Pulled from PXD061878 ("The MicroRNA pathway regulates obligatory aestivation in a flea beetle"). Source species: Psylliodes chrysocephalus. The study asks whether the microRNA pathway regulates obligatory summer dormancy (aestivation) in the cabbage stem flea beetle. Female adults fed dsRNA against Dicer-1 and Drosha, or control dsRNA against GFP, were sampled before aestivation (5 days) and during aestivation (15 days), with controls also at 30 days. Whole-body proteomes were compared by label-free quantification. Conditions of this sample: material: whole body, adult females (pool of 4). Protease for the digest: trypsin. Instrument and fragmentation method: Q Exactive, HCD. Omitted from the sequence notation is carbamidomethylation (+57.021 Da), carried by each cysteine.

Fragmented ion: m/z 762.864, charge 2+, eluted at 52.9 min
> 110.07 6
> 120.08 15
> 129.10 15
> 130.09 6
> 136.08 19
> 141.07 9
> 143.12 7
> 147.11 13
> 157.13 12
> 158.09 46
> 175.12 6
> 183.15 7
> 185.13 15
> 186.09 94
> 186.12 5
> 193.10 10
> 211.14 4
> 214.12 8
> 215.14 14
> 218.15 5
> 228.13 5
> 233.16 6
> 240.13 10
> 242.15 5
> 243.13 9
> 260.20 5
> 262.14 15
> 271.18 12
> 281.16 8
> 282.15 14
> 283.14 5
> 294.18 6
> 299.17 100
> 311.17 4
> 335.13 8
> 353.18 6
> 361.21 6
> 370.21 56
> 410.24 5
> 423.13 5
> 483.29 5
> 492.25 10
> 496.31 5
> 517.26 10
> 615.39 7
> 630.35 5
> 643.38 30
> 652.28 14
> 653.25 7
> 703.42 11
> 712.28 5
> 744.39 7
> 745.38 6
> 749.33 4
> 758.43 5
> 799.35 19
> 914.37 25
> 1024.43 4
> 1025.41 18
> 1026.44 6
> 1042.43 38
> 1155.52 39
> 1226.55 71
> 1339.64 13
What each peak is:
  120.08 imm. F
  129.10 y1-H2O
  130.09 y1-NH3
  147.11 y1
  157.13 int(AI-CO)
  158.09 a2
  185.13 int(AI)
  186.09 b2
  242.15 int(IQ)
  262.14 y2
  271.18 a3
  281.16 b3-H2O
  282.15 b3-NH3
  299.17 b3
  353.18 b4-NH3
  361.21 y3
  370.21 b4
  423.13 int(DFC)
  483.29 b5
  492.25 y4
  652.28 y5
  799.35 y6
  914.37 y7
  1025.41 y8-NH3
  1042.43 y8
  1155.52 y9
  1226.55 y10
  1339.64 y11
Candidate: NAIAIQDFCMVDK (confident)
Mods: only the fixed ones
Bond coverage: 11 of 12
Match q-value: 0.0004
From protein: Succinate--CoA ligase [GDP-forming] subunit beta, mitochondrial (PSYICH_LOCUS4622, A0A9P0CNI8)
Species: Psylliodes chrysocephalus
Precursor neutral mass: 1523.713 Da
Residues whose order the peaks leave open: N1-A2